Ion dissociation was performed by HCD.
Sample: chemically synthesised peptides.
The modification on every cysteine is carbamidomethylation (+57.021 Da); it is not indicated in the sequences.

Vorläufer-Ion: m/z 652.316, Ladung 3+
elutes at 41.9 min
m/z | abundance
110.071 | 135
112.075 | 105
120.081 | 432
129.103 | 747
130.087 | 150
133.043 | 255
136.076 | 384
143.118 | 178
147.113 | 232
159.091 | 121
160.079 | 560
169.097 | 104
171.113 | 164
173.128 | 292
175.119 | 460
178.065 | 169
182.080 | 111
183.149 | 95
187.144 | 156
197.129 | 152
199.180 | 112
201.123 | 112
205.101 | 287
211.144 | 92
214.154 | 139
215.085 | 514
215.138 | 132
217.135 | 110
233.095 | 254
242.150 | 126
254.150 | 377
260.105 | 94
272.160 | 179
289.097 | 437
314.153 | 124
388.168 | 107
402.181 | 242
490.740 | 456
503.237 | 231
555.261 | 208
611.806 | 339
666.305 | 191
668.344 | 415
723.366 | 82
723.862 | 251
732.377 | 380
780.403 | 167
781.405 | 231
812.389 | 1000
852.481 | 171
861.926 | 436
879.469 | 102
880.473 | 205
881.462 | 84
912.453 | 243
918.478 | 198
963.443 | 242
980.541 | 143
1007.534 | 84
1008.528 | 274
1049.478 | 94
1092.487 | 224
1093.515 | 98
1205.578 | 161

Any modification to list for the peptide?
No.

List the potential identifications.
MTVCQLIEGTRYPACR
Assignment confidence: 99%

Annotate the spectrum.
y1 at 175.119, y4 at 503.237, y5 at 666.305, y8++ at 490.740, y9++ at 555.261, y10++ at 611.806, y11++ at 668.344, y12++ at 732.377, y13++ at 812.389, y14++ at 861.926, y15++ at 912.453, b2 at 233.095, y8-NH3 at 963.443, y9-NH3 at 1092.487, y10-NH3 at 1205.578, y12-H2O++ at 723.366, y12-NH3++ at 723.862, b2-H2O at 215.085, b3-H2O at 314.153, a2 at 205.101, int(PA) at 169.097, int(TV-CO) at 173.128, int(TV) at 201.123, int(QL-CO) at 214.154, int(QL) at 242.150, int(VC) at 260.105, int(CQ) at 289.097, int(VCQ) at 388.168, int(CQL) at 402.181, imm(C(cam)) at 133.043, imm(Y) at 136.076

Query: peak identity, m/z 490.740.
m/z 490.740 is labelled y8++, which refers to the last 8 residues (GTRYPACR), charge 2+.

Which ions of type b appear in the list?
b2.